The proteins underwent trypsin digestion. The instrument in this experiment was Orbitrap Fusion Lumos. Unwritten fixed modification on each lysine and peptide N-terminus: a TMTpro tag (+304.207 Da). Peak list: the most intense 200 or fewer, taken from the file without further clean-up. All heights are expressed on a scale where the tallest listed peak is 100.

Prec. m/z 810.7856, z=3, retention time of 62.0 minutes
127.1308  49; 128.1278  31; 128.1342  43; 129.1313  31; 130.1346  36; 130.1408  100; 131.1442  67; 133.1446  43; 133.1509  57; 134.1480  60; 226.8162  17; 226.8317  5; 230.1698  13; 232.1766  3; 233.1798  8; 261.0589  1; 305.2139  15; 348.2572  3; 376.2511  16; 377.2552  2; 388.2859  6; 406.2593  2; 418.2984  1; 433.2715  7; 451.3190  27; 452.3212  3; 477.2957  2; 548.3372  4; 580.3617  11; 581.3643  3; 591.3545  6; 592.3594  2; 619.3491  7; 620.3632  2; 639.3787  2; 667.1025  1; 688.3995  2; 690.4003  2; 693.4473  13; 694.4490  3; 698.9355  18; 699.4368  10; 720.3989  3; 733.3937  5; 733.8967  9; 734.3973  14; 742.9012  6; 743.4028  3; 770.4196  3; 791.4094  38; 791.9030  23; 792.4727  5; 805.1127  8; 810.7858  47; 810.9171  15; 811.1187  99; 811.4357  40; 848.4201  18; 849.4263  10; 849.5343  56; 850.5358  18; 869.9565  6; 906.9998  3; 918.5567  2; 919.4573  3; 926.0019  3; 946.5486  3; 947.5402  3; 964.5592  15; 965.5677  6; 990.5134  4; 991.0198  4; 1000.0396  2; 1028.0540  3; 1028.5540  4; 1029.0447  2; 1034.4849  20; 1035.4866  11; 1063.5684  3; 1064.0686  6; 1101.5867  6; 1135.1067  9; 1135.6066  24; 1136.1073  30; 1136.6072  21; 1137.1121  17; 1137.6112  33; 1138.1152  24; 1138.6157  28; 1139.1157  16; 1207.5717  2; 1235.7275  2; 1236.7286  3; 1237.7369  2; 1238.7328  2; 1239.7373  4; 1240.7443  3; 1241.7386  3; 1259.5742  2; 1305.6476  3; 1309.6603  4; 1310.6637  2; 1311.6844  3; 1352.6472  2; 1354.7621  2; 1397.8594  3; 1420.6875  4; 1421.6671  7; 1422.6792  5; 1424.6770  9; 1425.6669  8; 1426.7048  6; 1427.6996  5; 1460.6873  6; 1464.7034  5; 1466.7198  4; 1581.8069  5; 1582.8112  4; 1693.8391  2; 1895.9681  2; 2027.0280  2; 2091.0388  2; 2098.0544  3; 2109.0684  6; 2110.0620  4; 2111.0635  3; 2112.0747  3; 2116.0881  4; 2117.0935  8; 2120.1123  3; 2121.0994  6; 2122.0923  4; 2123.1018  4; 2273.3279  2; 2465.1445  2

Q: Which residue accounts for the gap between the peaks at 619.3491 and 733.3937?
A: The spacing comes out at 114.0446. That corresponds to asparagine (N), residue mass 114.0429.

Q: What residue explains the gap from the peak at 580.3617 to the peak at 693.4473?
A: The gap amounts to 113.0856; the matching residue is leucine or isoleucine (L/I) at residue mass 113.0841.

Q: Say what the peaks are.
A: 451.3190 (y(1)), 580.3617 (y(2)), 693.4473 (y(3)), 849.5343 (y(5)), 964.5592 (y(6)), 698.9355 (y(7)++), 1028.0540 (y(13)++), 376.2511 (b(1)), 433.2715 (b(2)), 619.3491 (b(3)), 733.3937 (b(4)), 848.4201 (b(5)), 919.4573 (b(6)), 1034.4849 (b(7)), 733.8967 (b(8)++), 1581.8069 (b(9)), 791.4094 (b(9)++), 926.0019 (b(12)++), 990.5134 (b(13)++), 946.5486 (y(6)-H2O), 947.5402 (y(6)-NH3), 348.2572 (a(1)), 591.3545 (a(3)), 805.1127 (prec-NH3+++), 810.7858 (prec+++), 548.3372 (int(DK)), 734.3973 (int(DADK)), 305.2139 (cleaved tag), 127.1308 (reporter ion), 128.1278 (reporter ion), 128.1342 (reporter ion), 129.1313 (reporter ion), 130.1346 (reporter ion), 130.1408 (reporter ion), 131.1442 (reporter ion), 133.1446 (reporter ion), 133.1509 (reporter ion), 134.1480 (reporter ion), 377.2552 (b(1) M+1), 452.3212 (y(1) M+1), 581.3643 (y(2) M+1), 592.3594 (a(3) M+1), 694.4490 (y(3) M+1), 699.4368 (y(7)++ M+1), 811.1187 (prec+++ M+1), 849.4263 (b(5) M+1), 850.5358 (y(5) M+1), 965.5677 (y(6) M+1), 991.0198 (b(13)++ M+1), 1028.5540 (y(13)++ M+1), 1035.4866 (b(7) M+1), 1582.8112 (b(9) M+1)

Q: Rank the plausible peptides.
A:
- AGWNDADKN(+0.98)GVLEK (prob. 0.99)

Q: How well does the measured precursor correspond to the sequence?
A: Error -0.9 ppm vs. calculated m/z 810.7864.

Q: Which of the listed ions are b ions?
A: b1, b2, b3, b4, b5, b6, b7, b8, b9, b12 and b13.

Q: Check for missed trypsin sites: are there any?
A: It contains 1, located after K8.